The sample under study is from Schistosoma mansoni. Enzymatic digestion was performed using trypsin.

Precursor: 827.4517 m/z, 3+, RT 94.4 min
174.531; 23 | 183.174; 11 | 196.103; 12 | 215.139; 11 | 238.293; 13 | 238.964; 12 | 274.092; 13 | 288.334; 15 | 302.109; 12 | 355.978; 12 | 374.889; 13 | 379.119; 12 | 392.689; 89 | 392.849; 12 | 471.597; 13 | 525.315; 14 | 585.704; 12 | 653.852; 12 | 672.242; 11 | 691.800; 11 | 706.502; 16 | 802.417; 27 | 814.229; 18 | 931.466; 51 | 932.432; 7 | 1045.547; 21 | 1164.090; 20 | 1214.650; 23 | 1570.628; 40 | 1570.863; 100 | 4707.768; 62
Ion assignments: 525.315 y5+, 802.417 y7+ +YN, 931.466 y8+ +E, 1214.650 y11+ +GLI
Best hit: SPLSVVIVDNIEGLIEYNPVGPR
Match probability: 60%